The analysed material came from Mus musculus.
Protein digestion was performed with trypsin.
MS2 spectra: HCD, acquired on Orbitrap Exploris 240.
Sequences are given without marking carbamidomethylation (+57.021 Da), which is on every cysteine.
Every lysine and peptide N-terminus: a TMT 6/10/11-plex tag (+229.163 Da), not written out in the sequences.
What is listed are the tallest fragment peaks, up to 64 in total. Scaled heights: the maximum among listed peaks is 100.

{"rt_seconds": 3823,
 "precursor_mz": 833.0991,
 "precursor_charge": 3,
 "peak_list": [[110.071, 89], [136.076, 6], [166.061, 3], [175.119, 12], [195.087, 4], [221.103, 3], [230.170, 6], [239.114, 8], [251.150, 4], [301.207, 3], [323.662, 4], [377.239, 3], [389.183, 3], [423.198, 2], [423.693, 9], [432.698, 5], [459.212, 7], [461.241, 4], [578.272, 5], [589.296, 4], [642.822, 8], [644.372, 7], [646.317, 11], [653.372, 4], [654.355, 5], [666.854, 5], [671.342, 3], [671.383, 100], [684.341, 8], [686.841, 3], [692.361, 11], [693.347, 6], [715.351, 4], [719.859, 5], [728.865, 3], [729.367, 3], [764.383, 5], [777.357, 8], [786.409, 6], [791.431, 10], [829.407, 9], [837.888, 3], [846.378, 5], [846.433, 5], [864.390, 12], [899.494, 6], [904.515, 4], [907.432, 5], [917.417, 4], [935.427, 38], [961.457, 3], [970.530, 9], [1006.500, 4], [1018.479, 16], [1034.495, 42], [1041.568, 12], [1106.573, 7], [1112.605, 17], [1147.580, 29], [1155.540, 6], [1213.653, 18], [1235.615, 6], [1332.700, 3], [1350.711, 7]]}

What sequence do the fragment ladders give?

At charge 3+, a precursor m/z of 833.0991 gives a neutral mass of 2496.275 Da.

y ions: C-terminus first, starting mass water plus a proton (19.018):
y1 175.119: +156.101 = R
y ion 671.383: +496.264 = a gap, not read here
y ion 786.409: +115.026 = D
y ion 899.494: +113.085 = L/I
y ion 970.530: +71.036 = A
y ion 1041.568: +71.038 = A
y ion 1112.605: +71.037 = A
y ion 1213.653: +101.048 = T
y ion 1350.711: +137.058 = H
From the last y ion to the whole peptide (MH+): 1146.57 = a gap, not read here

b ions, from the N-terminus, starting at a proton (1.007):
b1 301.207: +300.200 = A with the terminal +229.16
b2 461.241: +160.034 = C(+57.02)
b3 589.296: +128.055 = Q
b4 646.317: +57.021 = G
b5 777.357: +131.040 = M
b6 864.390: +87.033 = S
b7 935.427: +71.037 = A
b8 1034.495: +99.068 = V
b9 1147.580: +113.085 = L/I

Partial sequence: ACQGMSAVLHTAAALD{496.264}R. Mass does not tell L from I, so L stands for either.

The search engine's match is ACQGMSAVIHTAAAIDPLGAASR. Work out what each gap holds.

PLGAAS weighs 496.265, for the gap of 496.264.
The peptide's calculated mass is 2496.278 Da.

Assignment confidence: 99%
Ions assigned: 110.071 is H immonium, 175.119 is y1, 221.103 is HT-H2O internal, 230.170 is intact tag, 239.114 is HT internal, 251.150 is IH internal, 301.207 is b1, 389.183 is MSAV internal, 461.241 is b2, 589.296 is b3, 642.822 is b10 2+, 646.317 is b4, 653.372 is y7-H2O, 654.355 is y7-NH3, 666.854 is y14-H2O 2+, 671.383 is y7, 684.341 is b11-H2O 2+, 693.347 is b11 2+, 719.859 is b12-H2O 2+, 728.865 is b12 2+, 729.367 is b12 2+ isotope, 764.383 is b13 2+, 777.357 is b5, 786.409 is y8, 846.378 is b6-H2O, 864.390 is b6, 899.494 is y9, 907.432 is a7, 917.417 is b7-H2O, 935.427 is b7, 970.530 is y10, 1006.500 is a8, 1034.495 is b8, 1041.568 is y11, 1112.605 is y12, 1147.580 is b9, 1213.653 is y13, 1332.700 is y14-H2O, 1350.711 is y14
Looks chimeric with: FWEVISDEHGIDPTGTYHGDSDLQLDR (4+), giving 644.372 is y5, 692.361 is b3, 791.431 is b4, 846.433 is y7, 904.515 is b5, 961.457 is y8, 1018.479 is y9, 1106.573 is b7, 1155.540 is y10, 1235.615 is b8